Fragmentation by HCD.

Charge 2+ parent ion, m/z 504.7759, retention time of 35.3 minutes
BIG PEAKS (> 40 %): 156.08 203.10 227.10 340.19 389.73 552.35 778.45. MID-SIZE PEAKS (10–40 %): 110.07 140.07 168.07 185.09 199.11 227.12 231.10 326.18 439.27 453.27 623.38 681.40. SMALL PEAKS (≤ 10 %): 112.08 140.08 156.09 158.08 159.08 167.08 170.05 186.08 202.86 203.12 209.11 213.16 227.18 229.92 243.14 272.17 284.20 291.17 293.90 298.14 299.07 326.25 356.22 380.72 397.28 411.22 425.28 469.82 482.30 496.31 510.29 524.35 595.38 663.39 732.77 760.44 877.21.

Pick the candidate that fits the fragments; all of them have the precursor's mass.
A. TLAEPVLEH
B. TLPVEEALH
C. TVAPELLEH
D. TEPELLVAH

Choose D, TEPELLVAH. b and y ions matched in the spectrum: 1 for A, 1 for B, 1 for C and 9 for D.

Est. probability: 0.99
Ion assignments: 110.07 = immonium H; 156.08 = y1; 199.11 = EP-CO internal; 203.10 = a2; 209.11 = y2-H2O; 213.16 = LV internal; 227.10 = EP internal; 227.12 = y2; 227.18 = LL internal; 231.10 = b2; 243.14 = EL internal; 284.20 = LVA internal; 326.18 = y3; 326.25 = LLV internal; 340.19 = PEL internal; 356.22 = ELL internal; 380.72 = y7-H2O(2+); 389.73 = y7(2+); 397.28 = LLVA internal; 439.27 = y4; 453.27 = PELL internal; 552.35 = y5; 623.38 = PELLVA internal; 663.39 = y6-H2O; 681.40 = y6; 760.44 = y7-H2O; 778.45 = y7